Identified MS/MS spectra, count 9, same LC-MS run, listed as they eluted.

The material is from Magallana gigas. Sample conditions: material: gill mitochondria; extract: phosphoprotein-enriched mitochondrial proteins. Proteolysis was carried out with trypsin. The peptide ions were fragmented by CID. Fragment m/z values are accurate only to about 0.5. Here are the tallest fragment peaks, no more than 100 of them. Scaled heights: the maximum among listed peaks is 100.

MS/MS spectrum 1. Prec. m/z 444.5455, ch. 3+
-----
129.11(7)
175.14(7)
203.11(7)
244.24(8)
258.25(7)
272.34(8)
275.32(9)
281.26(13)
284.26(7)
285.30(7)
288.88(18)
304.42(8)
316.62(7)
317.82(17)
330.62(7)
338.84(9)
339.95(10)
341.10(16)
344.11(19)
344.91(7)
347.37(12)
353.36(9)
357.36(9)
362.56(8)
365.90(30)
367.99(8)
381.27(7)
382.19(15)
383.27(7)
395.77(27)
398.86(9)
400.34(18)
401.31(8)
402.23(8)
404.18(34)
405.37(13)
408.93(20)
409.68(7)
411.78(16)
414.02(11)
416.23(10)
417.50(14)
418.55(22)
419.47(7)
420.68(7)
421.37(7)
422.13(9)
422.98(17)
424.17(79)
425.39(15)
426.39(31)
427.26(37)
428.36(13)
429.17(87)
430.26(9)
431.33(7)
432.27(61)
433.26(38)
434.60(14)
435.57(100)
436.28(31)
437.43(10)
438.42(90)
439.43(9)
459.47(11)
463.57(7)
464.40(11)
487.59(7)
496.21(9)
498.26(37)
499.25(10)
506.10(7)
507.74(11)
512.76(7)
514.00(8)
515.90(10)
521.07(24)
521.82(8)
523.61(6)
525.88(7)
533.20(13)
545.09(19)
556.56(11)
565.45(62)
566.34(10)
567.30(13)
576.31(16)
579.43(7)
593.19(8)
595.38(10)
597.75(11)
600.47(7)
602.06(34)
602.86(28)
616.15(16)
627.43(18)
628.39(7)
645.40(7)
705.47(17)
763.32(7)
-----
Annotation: y2 +KK (275.32) | y3 +E (404.18) | y5 +GD (576.31) | y5++ (288.88) | y6 +E (705.47) | y6++ (353.36) | y10++ (597.75) | b4 (498.26) | b5 +E (627.43) | y2-NH3 (258.25) | b3-H2O (381.27) | b3-NH3 (382.19) | y3 13C (405.37) | b4 13C (499.25) | b5 13C (628.39)
Ranked matches:
#1 HFNVEEGDEKK | 0.99

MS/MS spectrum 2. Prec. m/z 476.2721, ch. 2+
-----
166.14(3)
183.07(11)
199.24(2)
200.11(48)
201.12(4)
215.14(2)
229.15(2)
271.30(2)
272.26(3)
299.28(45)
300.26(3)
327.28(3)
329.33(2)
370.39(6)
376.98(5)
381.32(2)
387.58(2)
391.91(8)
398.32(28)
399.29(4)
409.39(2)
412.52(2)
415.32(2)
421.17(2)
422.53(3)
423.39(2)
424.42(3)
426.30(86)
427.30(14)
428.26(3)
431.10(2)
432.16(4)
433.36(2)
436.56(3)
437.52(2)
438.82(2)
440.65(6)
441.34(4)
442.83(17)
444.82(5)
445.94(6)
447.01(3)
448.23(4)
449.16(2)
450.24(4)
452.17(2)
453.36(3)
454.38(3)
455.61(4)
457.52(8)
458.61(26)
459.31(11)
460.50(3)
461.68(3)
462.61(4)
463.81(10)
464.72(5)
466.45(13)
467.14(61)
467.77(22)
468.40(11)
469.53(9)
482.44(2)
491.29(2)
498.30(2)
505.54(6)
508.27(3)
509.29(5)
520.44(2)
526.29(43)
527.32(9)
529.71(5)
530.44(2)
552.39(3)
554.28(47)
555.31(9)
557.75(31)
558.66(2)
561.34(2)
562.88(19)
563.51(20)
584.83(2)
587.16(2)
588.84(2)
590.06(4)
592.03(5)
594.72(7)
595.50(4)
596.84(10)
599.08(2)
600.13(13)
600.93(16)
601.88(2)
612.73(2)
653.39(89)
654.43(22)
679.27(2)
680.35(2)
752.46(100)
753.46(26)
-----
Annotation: y2 +PR (272.26) | y4 +PG (426.30) | y5 +Q (554.28) | y6 +V (653.39) | y7 +V (752.46) | b2 +AQ (200.11) | b3 +V (299.28) | b4 +V (398.32) | b5 +Q (526.29) | b2-NH3 (183.07) | b4-NH3 (381.32) | b5-H2O (508.27) | b5-NH3 (509.29) | parent-H2O++ (467.14) | b4 13C (399.29) | y4 13C (427.30) | b5 13C (527.32) | y5 13C (555.31) | y6 13C (654.43) | y7 13C (753.46)
Ranked matches:
#1 AQVVQPGPR | 0.99

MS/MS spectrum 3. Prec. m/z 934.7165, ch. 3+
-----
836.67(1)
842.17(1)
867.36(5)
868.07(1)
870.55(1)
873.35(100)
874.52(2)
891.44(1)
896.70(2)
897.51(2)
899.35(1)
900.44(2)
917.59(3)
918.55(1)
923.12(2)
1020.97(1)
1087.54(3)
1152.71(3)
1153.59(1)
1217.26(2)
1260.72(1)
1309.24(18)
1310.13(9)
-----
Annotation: y19++ (1152.71) | y22++ +PSE (1309.24) | y22+++ (873.35)
Ranked matches:
#1 NAPSEMDEQEEQEHEQNEEDISGK | 0.90

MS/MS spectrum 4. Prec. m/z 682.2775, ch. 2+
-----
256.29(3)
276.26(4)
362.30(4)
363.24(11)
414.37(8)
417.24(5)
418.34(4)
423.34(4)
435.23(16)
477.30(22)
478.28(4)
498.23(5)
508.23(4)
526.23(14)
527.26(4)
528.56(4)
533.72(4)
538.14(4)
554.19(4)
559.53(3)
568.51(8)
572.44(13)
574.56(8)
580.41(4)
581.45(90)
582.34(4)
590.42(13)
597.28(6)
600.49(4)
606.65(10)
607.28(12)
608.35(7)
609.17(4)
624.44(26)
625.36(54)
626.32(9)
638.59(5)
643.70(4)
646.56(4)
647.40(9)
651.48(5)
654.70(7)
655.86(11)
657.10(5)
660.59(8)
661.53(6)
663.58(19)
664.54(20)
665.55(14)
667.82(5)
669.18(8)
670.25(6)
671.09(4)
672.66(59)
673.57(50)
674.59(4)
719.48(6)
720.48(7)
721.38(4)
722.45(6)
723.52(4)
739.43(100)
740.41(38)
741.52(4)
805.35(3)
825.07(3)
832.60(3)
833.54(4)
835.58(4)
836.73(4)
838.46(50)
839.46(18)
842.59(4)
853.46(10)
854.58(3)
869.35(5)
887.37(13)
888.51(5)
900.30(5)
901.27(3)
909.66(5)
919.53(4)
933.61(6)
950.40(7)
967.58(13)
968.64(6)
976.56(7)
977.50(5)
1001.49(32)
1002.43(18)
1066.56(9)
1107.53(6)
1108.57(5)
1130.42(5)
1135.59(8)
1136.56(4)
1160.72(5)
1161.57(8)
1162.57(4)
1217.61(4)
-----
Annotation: y3 +QSK (362.30) | y4 +D (477.30) | y5 +F (624.44) | y6 +D (739.43) | y7 +V (838.46) | y8 +Y (1001.49) | y9 +C[+57.0215] (1161.57) | y9++ (581.45) | b3 +SDC[+57.0215] (363.24) | b4 +Y (526.23) | b5 +V (625.36) | b7 +DF (887.37) | b8 +D (1002.43) | b9 +Q (1130.42) | b10 +S (1217.61) | y9-H2O++ (572.44) | b4-H2O (508.23) | b5-H2O (607.28) | b7-H2O (869.35) | a4 (498.23) | a5 (597.28) | y4 13C (478.28) | b4 13C (527.26) | b5 13C (626.32) | y7 13C (839.46) | b7 13C (888.51) | y9 13C (1162.57)
Ranked matches:
#1 SDC[+57.0215]YVDFDQSK | 0.99

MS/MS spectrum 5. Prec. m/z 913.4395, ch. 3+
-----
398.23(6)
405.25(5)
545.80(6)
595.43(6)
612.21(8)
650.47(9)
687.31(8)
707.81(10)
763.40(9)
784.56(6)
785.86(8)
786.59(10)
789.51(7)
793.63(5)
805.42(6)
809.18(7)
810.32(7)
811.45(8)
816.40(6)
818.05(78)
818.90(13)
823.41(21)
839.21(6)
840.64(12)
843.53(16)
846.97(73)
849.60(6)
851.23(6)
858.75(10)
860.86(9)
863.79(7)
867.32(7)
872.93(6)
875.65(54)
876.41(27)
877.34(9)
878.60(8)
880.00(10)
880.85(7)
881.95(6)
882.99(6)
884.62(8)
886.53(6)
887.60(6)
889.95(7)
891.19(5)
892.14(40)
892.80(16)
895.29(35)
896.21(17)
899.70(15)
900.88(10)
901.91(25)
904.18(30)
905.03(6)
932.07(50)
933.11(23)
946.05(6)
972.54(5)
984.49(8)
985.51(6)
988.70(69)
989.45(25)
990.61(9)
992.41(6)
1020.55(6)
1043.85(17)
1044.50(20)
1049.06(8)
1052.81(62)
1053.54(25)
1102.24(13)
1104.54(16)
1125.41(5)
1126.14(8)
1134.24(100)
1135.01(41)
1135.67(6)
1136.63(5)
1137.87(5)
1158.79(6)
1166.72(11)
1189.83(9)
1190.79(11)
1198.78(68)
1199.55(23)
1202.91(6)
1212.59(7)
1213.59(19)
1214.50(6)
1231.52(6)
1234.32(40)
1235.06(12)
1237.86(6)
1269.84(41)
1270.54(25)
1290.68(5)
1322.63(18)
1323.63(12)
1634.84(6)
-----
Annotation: y7++ (398.23) | y11++ (650.47) | y12++ +D (707.81) | y13++ +Y (789.51) | y14 +G (1634.84) | y14++ (818.05) | y15++ +D (875.65) | y16++ +I (932.07) | y17++ +I (988.70) | y18++ +Q (1052.81) | y19++ +Y (1134.24) | y20++ +E (1198.78) | y21++ +A (1234.32) | y21+++ (823.41) | y22++ +A (1269.84) | y22+++ (846.97) | b7 (763.40) | b10 +IID (1104.54)
Ranked matches:
#1 AEAAEYQIIDGYDENNM[+15.9949]PIKRPGK | 0.98

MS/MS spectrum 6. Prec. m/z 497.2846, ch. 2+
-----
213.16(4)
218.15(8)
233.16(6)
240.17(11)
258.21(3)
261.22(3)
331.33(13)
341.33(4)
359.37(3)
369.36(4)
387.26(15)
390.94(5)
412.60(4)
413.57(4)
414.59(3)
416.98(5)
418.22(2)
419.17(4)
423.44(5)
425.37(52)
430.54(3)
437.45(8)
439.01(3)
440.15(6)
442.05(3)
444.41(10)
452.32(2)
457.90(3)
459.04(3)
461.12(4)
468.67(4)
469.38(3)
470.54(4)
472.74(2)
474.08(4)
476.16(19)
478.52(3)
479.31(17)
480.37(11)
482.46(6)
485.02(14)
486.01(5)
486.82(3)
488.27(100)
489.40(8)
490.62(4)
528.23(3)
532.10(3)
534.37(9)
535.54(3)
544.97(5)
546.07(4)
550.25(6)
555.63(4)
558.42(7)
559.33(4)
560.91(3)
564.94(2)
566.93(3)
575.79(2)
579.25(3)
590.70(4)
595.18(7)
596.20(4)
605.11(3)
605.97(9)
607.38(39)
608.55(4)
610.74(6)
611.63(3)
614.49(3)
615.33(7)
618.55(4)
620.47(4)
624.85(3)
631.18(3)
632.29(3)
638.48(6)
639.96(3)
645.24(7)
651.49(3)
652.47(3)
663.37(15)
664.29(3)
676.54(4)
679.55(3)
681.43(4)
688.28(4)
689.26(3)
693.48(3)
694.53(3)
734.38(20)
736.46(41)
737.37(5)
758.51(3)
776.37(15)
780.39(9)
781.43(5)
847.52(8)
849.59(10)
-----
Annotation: y2 +AK (218.15) | y3 +I (331.33) | y4 +L (444.41) | y5 +Y (607.38) | y6 +E (736.46) | y7 +L (849.59) | y7++ (425.37) | b3 +GSL (258.21) | b4 +E (387.26) | b5 +Y (550.25) | b6 +L (663.37) | b7 +I (776.37) | b8 +A (847.52) | b3-H2O (240.17) | parent-H2O++ (488.27) | y5 13C (608.55) | b6 13C (664.29) | y6 13C (737.37)
Ranked matches:
#1 GSLEYLIAK | 0.99

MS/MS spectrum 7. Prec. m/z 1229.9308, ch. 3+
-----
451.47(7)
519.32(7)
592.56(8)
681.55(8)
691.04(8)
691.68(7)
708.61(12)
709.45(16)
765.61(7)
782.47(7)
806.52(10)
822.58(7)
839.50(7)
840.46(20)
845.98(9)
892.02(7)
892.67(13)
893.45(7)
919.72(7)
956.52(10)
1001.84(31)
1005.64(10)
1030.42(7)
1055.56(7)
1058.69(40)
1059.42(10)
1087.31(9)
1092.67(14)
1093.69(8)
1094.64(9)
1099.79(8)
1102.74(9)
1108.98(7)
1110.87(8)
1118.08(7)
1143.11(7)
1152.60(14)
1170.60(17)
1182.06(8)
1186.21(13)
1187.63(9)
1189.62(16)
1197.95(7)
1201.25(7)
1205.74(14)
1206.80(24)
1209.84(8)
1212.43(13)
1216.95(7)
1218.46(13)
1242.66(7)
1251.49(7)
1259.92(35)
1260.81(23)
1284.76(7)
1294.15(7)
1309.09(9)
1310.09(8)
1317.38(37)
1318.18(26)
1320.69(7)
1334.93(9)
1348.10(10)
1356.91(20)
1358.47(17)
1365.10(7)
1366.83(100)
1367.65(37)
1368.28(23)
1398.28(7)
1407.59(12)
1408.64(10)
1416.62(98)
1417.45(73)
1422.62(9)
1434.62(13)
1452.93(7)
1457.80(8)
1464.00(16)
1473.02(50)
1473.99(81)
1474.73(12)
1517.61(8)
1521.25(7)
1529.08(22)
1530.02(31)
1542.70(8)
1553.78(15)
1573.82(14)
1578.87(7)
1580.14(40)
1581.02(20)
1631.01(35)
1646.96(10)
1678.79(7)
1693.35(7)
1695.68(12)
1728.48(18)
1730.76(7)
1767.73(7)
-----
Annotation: y9 (892.67) | y10 +I (1005.64) | y11 +S (1092.67) | y12 +I (1205.74) | y13 +D (1320.69) | y14 +N (1434.62) | y16++ +KK (845.98) | y17++ +F (919.72) | y19++ +DY (1058.69) | y23++ (1259.92) | y24++ +D (1317.38) | y25++ +V (1366.83) | y26++ +V (1416.62) | y27++ +L (1473.02) | y29++ +TL (1580.14) | y30+++ +T (1087.31) | b10 (956.52) | b11 +V (1055.56) | b12 +D (1170.60) | b15 +SEA (1457.80) | b9-H2O (839.50) | b9-NH3 or y23+++ (840.46) | b12-H2O or b33+++ (1152.60) | y12-H2O or y33+++ (1187.63) | b29++ or y28++ (1529.08) | y11 13C (1093.69)
Ranked matches:
#1 AGGNETTLLVVDSEADDYFKKNDISISSSSPNVSK | 0.99

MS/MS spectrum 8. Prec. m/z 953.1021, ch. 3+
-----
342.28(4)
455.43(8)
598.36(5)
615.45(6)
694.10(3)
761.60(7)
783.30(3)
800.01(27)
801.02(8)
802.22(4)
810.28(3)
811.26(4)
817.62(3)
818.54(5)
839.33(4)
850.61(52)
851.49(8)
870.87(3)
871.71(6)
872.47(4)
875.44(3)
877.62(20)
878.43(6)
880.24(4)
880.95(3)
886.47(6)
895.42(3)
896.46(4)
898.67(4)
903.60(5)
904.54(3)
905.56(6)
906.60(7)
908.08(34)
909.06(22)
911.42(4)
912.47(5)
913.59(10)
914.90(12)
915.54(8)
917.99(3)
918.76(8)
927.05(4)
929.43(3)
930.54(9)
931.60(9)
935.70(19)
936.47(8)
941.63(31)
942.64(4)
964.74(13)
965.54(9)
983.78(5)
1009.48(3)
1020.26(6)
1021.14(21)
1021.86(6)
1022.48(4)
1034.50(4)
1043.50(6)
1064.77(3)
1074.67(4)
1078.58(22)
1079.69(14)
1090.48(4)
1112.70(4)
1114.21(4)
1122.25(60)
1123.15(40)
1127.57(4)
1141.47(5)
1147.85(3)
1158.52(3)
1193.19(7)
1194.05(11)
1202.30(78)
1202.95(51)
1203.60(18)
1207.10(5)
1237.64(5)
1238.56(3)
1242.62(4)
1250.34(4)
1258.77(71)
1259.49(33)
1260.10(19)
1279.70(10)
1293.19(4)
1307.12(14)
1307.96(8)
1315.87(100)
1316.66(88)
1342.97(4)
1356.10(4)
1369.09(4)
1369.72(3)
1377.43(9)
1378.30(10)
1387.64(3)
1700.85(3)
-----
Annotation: y12++ (800.01) | y13++ +T (850.61) | y14++ +D (908.08) | y15++ +L (964.74) | y16++ +L (1021.14) | y17++ +D (1078.58) | y18++ +S (1122.25) | y19++ +C[+57.0215] (1202.30) | y20++ +L (1258.77) | y21++ +N (1315.87) | y21+++ (877.62) | b3 +NLN (342.28) | b4 +L (455.43) | b5 +C[+57.0215] (615.45) | b8 +SDL (930.54) | b9 +L (1043.50) | b10 +D (1158.52) | b11 +T (1259.49) | b22++ (1356.10) | b5-NH3 (598.36) | b8-H2O (912.47)
Ranked matches:
#1 NLNLC[+57.0215]SDLLDTPDFYWDRDDLEK | 0.99

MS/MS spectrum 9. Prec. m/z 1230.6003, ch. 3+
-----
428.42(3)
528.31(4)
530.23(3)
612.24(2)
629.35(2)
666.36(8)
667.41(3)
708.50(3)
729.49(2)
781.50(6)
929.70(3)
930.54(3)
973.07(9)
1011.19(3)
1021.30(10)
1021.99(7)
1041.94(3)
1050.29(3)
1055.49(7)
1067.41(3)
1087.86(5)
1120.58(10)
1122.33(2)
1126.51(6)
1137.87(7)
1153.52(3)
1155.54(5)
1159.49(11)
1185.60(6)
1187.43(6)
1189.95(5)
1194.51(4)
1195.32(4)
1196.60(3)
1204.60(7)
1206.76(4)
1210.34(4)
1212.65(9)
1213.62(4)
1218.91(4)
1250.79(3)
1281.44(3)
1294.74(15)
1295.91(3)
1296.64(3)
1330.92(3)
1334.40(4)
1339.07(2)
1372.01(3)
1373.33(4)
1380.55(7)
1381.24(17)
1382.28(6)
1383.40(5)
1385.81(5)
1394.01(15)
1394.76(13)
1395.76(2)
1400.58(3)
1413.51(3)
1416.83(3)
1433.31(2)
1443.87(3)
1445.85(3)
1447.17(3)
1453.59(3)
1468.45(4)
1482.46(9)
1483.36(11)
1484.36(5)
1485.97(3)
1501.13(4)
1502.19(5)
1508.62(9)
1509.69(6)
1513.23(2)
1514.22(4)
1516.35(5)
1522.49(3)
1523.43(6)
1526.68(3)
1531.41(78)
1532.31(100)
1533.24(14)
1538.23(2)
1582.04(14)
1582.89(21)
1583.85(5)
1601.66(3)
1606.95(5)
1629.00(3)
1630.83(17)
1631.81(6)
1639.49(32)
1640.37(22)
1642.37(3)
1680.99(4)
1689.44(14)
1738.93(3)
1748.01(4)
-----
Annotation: y5 (666.36) | y6 +D (781.50) | y9 +QYI (1185.60) | y12 +PII (1508.62) | y21++ (1294.74) | y25++ (1482.46) | y26++ +P (1531.41) | y27++ +T (1582.04) | y28++ +D (1639.49) | y30+++ +VV (1159.49) | b5 (528.31) | b6 +T (629.35) | b9 +PGF (930.54) | b14 (1416.83) | b22++ (1196.60) | y26+++ or y16-H2O++ (1021.30) | y29-H2O+++ or y29-NH3+++ (1120.58) | y5 13C (667.41) | y12 13C (1509.69)
Ranked matches:
#1 LTVVDTPGFGDSLNSQDC[+57.0215]FKPIIQYIDSQFER | 0.90